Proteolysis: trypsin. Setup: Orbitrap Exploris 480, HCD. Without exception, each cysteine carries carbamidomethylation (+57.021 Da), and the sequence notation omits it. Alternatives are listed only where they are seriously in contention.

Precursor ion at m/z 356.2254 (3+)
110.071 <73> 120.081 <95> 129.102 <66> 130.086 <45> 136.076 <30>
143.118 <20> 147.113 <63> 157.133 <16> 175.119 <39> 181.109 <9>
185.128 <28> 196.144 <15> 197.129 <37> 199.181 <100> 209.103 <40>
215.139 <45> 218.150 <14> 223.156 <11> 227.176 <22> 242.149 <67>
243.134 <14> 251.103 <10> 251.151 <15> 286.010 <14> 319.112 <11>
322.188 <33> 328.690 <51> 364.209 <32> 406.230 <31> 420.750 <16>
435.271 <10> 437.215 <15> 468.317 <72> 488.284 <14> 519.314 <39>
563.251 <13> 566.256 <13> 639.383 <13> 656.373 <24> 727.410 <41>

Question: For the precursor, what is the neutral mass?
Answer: Subtract 1.00728 from the m/z and multiply the result by 3: 1065.654 Da.

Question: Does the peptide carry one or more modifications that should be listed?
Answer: Nope.

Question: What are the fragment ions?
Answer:
- 110.07: immonium H
- 129.10: y1-H2O+
- 130.09: y1-NH3+
- 147.11: y1+
- 157.13: int IA-CO
- 181.11: int AH-CO
- 185.13: int IA
- 199.18: a2+
- 209.10: int AH
- 218.15: y2+
- 223.16: int HI-CO
- 227.18: b2+
- 251.15: int HI
- 322.19: int IAH
- 328.69: y6++
- 364.21: y7++
- 406.23: y4+
- 420.75: y8++
- 435.27: int IIAH
- 519.31: y5+
- 656.37: y6+
- 727.41: y7+

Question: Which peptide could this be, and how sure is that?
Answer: LIIAHISTAK (0.99)

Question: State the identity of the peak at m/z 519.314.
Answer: The ion observed at m/z 519.314 is y5+. It represents the last 5 residues (ISTAK), charge 1+.

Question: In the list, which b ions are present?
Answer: b2.

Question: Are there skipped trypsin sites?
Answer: No.

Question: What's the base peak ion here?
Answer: The identity of the m/z 199.181 peak is a2+: the first 2 residues (LI), charge 1+, minus CO.